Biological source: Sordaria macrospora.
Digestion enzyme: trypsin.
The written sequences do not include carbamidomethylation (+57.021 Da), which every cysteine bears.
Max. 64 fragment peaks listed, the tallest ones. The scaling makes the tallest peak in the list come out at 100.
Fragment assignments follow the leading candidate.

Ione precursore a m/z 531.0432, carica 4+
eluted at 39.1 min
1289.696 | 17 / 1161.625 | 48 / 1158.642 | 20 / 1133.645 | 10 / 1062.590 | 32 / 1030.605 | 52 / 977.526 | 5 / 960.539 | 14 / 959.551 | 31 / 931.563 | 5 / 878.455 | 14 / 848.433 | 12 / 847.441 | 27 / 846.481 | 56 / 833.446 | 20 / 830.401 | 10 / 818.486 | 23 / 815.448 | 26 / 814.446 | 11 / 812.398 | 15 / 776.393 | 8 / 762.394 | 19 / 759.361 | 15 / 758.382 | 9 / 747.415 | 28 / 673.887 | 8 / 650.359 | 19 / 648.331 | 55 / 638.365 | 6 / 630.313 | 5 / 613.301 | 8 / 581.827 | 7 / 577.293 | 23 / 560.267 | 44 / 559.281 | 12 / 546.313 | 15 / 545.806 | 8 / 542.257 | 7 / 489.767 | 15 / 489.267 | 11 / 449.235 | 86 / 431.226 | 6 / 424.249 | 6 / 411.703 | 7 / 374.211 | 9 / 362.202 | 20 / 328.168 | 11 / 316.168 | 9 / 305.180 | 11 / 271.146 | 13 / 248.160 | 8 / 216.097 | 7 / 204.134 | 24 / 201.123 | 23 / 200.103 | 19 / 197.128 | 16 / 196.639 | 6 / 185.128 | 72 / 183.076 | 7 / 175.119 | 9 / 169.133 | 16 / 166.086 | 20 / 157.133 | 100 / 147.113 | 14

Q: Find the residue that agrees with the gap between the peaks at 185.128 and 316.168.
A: Peak-to-peak difference 131.040; matches methionine (M), residue mass 131.040.

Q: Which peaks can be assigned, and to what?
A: 147.113 is y1 +K, 204.134 is y2 +G, 305.180 is y3 +T, 362.202 is y4 +G, 449.235 is y5 +S, 577.293 is y6 +Q, 648.331 is y7 +A, 776.393 is y8 +Q, 185.128 is b2 +AI, 316.168 is b3 +M, 431.226 is y5-18, 559.281 is y6-18, 560.267 is y6-17, 758.382 is y8-18, 759.361 is y8-17, 830.401 is y9-17, 157.133 is a2, 169.133 is int(PV-28), 197.128 is int(PV), 200.103 is int(AQ), 216.097 is int(QS), 328.168 is int(MPV)

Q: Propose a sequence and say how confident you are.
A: AIMPVIKGHDVIAQAQSGTGK
How sure: confident

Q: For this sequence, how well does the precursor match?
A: m/z (calc) = 531.0426; error = +1.2 ppm.

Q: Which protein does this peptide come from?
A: ATP-dependent RNA helicase eIF4A (SMACR_00367, A0A8S8ZRD4), residues 54 to 74.

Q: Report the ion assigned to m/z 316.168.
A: m/z 316.168 is assigned as b3, that is, the first 3 residues (AIM), charge 1+.

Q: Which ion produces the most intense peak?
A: The identity of the m/z 157.133 peak is a2: the first 2 residues (AI), charge 1+, minus CO.